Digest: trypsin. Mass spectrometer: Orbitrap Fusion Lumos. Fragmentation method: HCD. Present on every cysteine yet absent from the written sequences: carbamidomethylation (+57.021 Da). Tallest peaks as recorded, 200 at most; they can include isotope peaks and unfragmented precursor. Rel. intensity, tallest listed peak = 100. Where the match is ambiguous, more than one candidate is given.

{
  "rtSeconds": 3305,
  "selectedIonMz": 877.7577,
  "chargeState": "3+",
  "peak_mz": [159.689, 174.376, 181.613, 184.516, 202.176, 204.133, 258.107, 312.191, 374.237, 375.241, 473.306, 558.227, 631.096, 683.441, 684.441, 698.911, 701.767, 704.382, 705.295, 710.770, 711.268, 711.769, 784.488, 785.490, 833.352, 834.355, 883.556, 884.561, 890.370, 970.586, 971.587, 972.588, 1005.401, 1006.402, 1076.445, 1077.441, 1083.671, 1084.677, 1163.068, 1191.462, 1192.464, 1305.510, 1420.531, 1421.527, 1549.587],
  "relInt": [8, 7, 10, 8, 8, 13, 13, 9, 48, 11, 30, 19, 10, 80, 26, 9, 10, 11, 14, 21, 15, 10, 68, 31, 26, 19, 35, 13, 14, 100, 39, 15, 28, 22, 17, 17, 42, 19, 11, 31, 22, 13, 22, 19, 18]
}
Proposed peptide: DAAYHFQGDADNDQLSVTPLVGLGK
Confidence: 99%
Competing matches: nothing close
Monoisotopic mass: 2630.2613 Da; Explained intensity: 90%; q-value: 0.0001; Neutral mass: 2630.251 Da
Peak assignments: {"204.133": "y2", "258.107": "b3", "312.191": "int(TPL)", "374.237": "y4", "375.241": "y4 13C", "473.306": "y5", "558.227": "b5", "683.441": "y7", "684.441": "y7 13C", "701.767": "b13-H2O^2", "705.295": "b6", "710.770": "b13^2", "711.268": "b13^2 13C", "711.769": "b13^2 13C2", "784.488": "y8", "785.490": "y8 13C", "833.352": "b7", "834.355": "b7 13C", "883.556": "y9", "884.561": "y9 13C", "890.370": "b8", "970.586": "y10", "971.587": "y10 13C", "972.588": "y10 13C2", "1005.401": "b9", "1006.402": "b9 13C", "1076.445": "b10", "1077.441": "b10 13C", "1083.671": "y11", "1084.677": "y11 13C", "1191.462": "b11", "1192.464": "b11 13C", "1305.510": "b12", "1420.531": "b13", "1421.527": "b13 13C"}